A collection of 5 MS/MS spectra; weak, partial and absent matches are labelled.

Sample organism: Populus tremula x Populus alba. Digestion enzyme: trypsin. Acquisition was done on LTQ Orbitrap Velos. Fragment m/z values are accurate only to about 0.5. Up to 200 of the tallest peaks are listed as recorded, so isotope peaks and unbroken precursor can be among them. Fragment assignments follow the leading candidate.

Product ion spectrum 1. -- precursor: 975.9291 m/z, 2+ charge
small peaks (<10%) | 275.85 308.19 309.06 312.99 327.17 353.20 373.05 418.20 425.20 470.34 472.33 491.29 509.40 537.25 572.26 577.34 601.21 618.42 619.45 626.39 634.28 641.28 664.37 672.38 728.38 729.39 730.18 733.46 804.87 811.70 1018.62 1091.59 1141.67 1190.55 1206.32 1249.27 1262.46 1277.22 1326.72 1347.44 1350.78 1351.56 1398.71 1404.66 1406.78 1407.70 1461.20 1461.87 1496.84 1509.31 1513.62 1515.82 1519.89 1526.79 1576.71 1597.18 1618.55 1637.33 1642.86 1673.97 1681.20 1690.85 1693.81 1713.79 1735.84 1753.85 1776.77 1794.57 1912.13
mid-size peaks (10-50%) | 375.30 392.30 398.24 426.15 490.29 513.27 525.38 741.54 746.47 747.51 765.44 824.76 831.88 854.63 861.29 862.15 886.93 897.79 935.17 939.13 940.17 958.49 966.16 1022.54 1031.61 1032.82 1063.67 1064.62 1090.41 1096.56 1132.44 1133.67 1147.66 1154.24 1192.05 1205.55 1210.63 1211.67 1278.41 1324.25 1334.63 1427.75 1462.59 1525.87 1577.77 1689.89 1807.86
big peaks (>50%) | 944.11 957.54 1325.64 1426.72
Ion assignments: none made
Proposed peptide: none found

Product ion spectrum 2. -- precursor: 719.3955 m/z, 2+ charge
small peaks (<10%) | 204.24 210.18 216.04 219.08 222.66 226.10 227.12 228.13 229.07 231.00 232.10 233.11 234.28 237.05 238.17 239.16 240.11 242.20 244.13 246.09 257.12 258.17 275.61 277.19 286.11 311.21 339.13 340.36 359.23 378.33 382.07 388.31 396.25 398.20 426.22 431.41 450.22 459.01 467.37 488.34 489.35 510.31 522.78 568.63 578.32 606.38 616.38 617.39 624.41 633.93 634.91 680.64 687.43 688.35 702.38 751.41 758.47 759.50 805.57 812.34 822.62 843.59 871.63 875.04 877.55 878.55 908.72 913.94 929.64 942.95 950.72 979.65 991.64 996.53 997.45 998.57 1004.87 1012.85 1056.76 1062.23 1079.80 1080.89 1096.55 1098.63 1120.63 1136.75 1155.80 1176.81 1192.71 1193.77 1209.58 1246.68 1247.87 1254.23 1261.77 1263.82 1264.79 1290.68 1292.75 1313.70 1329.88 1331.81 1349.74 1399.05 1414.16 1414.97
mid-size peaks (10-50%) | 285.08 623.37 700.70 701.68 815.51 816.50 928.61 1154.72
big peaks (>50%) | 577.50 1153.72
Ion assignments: 359.23 [y3 +LAR], 488.34 [y4 +E], 616.38 [y5 +Q], 687.43 [y6 +A], 758.47 [y7 +A], 815.51 [y8 +G], 928.61 [y9 +L], 1153.72 [y11 +PQ], 577.50 [y11²⁺], 285.08 [b3 +[Carbamidomethyl]-AGV], 510.31 [b5 +PQ], 623.37 [b6 +L], 751.41 [b8 +GA], 822.62 [b9 +A], 950.72 [b10 +Q], 1263.82 [b13 +ELA], 606.38 [b6-NH3], 805.57 [b9-NH3], 257.12 [a3], 489.35 [y4+i], 624.41 [b6+i], 688.35 [y6+i], 759.50 [y7+i], 816.50 [y8+i], 929.64 [y9+i], 1154.72 [y11+i], 1264.79 [b13+i]
Proposed peptide: [Carbamidomethyl]-AGVPQLGAAQELAR - 70%

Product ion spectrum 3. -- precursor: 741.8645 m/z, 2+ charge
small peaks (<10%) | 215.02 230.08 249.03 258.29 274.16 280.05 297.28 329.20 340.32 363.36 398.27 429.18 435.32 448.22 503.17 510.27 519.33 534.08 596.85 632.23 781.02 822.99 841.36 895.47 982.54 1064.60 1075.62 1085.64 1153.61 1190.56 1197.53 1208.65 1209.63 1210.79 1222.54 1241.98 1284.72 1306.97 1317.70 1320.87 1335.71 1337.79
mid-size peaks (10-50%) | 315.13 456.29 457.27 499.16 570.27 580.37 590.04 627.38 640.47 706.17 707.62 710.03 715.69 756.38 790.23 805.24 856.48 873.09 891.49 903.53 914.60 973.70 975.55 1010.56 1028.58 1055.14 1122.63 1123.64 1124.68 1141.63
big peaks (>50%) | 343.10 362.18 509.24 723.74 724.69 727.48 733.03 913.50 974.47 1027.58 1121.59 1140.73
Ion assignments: 362.18 [y3 +SQK], 509.24 [y4 +F], 580.37 [y5 +A], 727.48 [y6 +F], 856.48 [y7 +E], 913.50 [y8 +G], 1027.58 [y9 +N], 1140.73 [y10 +I], 230.08 [b2 +[Formyl]-SN], 343.10 [b3 +I], 456.29 [b4 +I], 570.27 [b5 +N], 627.38 [b6 +G], 756.38 [b7 +E], 903.53 [b8 +F], 974.47 [b9 +A], 1121.59 [b10 +F], 1208.65 [b11 +S], 258.29 [y2-NH3], 895.47 [y8-H2O], 1010.56 [y9-NH3], 1123.64 [y10-NH3], 1190.56 [b11-H2O], 315.13 [a3], 733.03 [parent-H2O²⁺], 363.36 [y3+i], 457.27 [b4+i], 510.27 [y4+i], 914.60 [y8+i], 975.55 [b9+i], 1028.58 [y9+i], 1124.68 [y10-NH3+i], 1141.63 [y10+i]
Proposed peptide: [Formyl]-SNIINGEFAFSQK - 85%
Share of listed intensity explained: 67%
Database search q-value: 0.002

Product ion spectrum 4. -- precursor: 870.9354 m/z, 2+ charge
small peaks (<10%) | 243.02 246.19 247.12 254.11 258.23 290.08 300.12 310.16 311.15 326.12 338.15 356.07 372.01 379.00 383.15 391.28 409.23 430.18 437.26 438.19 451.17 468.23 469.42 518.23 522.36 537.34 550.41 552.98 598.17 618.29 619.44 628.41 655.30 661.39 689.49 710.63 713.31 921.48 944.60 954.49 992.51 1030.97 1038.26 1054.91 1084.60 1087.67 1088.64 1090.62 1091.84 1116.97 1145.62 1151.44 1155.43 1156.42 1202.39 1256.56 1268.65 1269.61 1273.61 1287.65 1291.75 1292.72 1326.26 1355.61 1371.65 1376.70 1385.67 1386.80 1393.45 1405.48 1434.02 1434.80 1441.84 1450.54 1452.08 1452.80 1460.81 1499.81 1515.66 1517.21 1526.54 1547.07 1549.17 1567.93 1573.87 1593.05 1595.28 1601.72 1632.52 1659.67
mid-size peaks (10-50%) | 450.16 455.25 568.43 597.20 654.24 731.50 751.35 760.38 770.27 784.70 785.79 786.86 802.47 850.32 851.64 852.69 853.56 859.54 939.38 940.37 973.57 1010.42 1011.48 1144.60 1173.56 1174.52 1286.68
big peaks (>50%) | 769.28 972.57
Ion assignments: 290.08 [y2 +DR], 450.16 [y3 +C[Carbamidomethyl]], 597.20 [y4 +F], 654.24 [y5 +G], 769.28 [y6 +N[Deamidated]], 939.38 [y8 +AV], 1010.42 [y9 +A], 1173.56 [y10 +Y], 1286.68 [y11 +I], 1385.67 [y12 +V], 356.07 [b3 +EIL], 455.25 [b4 +V], 568.43 [b5 +I], 731.50 [b6 +Y], 802.47 [b7 +A], 972.57 [b9 +AV], 1087.67 [b10 +N[Deamidated]], 1144.60 [b11 +G], 1291.75 [b12 +F], 751.35 [y6-H2O], 850.32 [y7-H2O], 921.48 [y8-H2O], 992.51 [y9-H2O], 1155.43 [y10-H2O], 1268.65 [y11-H2O], 338.15 [b3-H2O], 437.26 [b4-H2O], 550.41 [b5-H2O], 713.31 [b6-H2O], 954.49 [b9-H2O], 1273.61 [b12-H2O], 944.60 [a9], 438.19 [b4-H2O+i], 451.17 [y3+i], 598.17 [y4+i], 655.30 [y5+i], 770.27 [y6+i], 940.37 [y8+i], 973.57 [b9+i], 1011.48 [y9+i], 1088.64 [b10+i], 1145.62 [b11+i], 1174.52 [y10+i], 1287.65 [y11+i], 1292.72 [b12+i], 1386.80 [y12+i]
Proposed peptide: EILVIYAAVN[Deamidated]GFC[Carbamidomethyl]DR - 99%
Share of listed intensity explained: 72%
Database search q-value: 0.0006

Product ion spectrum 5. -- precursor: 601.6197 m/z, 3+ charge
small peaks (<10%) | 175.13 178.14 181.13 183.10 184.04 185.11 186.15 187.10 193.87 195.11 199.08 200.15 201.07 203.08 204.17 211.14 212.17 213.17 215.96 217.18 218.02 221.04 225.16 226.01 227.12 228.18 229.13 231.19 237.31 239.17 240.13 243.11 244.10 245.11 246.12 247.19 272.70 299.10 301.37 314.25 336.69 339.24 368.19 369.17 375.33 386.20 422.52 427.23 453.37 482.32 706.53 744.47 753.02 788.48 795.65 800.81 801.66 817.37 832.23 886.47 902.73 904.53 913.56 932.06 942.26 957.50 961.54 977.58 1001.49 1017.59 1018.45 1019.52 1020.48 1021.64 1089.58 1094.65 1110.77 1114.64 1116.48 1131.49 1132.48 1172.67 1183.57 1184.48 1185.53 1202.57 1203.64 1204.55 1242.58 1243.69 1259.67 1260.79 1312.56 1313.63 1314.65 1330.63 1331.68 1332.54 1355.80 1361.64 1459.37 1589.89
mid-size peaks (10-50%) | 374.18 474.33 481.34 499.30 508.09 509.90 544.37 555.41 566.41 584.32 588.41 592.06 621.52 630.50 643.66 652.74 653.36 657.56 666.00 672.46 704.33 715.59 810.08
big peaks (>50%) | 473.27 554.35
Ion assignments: 374.18 [y4], 301.37 [y6²⁺ +VK], 672.46 [y7 +A], 336.69 [y7²⁺], 630.50 [y12²⁺], 810.08 [y15²⁺ +EDN[Deamidated]], 185.11 [b2 +SP], 314.25 [b3 +E], 544.37 [b5 +DN[Deamidated]], 1131.49 [b10], 566.41 [b10²⁺], 715.59 [b13²⁺ +AVK], 584.32 [y6-NH3], 621.52 [y12-H2O²⁺], 375.33 [y4+i], 1132.48 [b10+i]
Proposed peptide: SPEDN[Deamidated]SENEQAVKGLGK - 25%